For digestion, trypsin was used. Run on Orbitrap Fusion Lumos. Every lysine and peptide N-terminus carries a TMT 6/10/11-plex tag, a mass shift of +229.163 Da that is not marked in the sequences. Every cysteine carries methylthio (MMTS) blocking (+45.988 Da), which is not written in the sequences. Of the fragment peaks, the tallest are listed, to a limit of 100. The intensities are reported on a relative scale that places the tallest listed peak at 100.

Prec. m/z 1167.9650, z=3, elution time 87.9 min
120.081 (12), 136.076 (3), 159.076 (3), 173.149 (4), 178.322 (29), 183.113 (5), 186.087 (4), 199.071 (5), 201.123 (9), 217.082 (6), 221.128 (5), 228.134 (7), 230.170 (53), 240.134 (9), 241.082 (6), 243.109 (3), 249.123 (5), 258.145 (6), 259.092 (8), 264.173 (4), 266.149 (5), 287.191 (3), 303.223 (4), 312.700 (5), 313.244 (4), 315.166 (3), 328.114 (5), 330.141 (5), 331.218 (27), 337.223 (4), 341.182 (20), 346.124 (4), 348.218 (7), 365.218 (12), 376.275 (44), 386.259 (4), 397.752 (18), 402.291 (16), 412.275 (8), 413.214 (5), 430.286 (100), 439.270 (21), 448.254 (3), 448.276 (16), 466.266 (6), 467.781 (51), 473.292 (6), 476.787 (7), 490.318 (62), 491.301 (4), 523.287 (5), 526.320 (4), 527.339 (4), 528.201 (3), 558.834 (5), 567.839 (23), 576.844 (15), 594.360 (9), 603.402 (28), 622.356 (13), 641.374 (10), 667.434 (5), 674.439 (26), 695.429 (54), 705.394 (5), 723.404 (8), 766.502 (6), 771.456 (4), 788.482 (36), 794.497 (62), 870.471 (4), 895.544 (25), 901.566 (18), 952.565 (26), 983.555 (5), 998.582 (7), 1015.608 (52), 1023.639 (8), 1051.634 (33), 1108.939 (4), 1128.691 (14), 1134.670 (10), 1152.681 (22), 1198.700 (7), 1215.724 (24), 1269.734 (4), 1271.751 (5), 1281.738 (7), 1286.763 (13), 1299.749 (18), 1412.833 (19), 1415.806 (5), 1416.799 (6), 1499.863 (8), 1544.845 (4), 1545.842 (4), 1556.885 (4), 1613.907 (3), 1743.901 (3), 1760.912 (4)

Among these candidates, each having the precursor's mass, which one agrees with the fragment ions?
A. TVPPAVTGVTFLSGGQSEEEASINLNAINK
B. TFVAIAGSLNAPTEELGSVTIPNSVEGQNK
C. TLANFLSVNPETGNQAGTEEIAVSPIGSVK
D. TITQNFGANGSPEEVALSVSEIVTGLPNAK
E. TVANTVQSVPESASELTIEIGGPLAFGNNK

Answer: A
A count of matched b and y ions gives 27 for A, 3 for B, 2 for C, 2 for D and 5 for E.

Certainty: almost certain
Assignments:
376.275: y1
490.318: y2
603.402: y3
674.439: y4
788.482: y5
901.566: y6
1015.608: y7
1128.691: y8
1215.724: y9
1286.763: y10
1415.806: y11
1544.845: y12
1760.912: y14
331.218: b1
430.286: b2
527.339: b3
695.429: b5
794.497: b6
895.544: b7
952.565: b8
1051.634: b9
1152.681: b10
1299.749: b11
1412.833: b12
1499.863: b13
1556.885: b14
1613.907: b15
473.292: y2-NH3
771.456: y5-NH3
998.582: y7-NH3
1198.700: y9-NH3
1269.734: y10-NH3
1743.901: y14-NH3
412.275: b2-H2O
1134.670: b10-H2O
1281.738: b11-H2O
303.223: a1
402.291: a2
667.434: a5
766.502: a6
1023.639: a9
1271.751: a11
159.076: internal TG
183.113: internal VT-H2O
186.087: internal GQ
199.071: internal SE-H2O
201.123: internal VT
217.082: internal SE
221.128: internal TF-CO
228.134: internal IN
240.134: internal VTG-H2O
241.082: internal EE-H2O
243.109: internal GGQ
249.123: internal TF
258.145: internal VTG
259.092: internal EE
266.149: internal PPA
315.166: internal SIN
328.114: internal SEE-H2O
330.141: internal SGGQ
346.124: internal SEE
365.218: internal VPPA
413.214: internal NLNA
466.266: internal PPAVT
523.287: internal PPAVTG
120.081: imm F
230.170: cleaved tag
1416.799: y11 M+1
1545.842: y12 M+1